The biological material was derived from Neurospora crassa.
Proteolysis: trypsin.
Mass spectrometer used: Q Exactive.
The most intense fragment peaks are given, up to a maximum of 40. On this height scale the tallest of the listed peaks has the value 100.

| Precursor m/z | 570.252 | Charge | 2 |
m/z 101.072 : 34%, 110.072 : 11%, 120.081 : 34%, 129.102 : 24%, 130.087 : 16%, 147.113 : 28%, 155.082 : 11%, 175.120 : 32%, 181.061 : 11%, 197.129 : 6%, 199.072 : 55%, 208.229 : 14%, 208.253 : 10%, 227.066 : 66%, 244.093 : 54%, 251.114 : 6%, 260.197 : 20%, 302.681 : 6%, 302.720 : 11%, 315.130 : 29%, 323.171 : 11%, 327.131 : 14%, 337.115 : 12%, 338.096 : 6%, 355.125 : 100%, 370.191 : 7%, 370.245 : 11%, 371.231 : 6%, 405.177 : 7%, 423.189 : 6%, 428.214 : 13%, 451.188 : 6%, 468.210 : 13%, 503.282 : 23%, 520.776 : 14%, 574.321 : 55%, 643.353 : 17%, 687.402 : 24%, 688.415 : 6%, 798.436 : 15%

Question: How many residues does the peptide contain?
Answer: A total of 9 residues.

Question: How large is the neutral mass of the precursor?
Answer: Using (m/z − 1.00728) × 2, the mass is 1138.489 Da.

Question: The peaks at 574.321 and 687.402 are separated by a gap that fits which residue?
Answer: The residue matching the gap of 113.081 is leucine or isoleucine (L/I), residue mass 113.084.

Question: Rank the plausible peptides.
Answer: (+42.01)-S(+79.97)DQLADQLK 99%

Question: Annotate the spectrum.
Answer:
355.125: b3-H3PO4
227.066: b2-H3PO4
574.321: y5
244.093: internal DQ
101.072: immonium Q
315.130: internal ADQ
147.113: y1
687.402: y6
129.102: y1-H2O
503.282: y4
260.197: y2
130.087: y1-NH3
798.436: y7-NH3
428.214: internal DQLA
468.210: b4-H3PO4
370.245: y3-H2O
371.231: y3-NH3

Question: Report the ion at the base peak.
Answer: m/z 355.125 = b3-H3PO4; the first 3 residues (SDQ), charge 1+ after loss of phosphoric acid.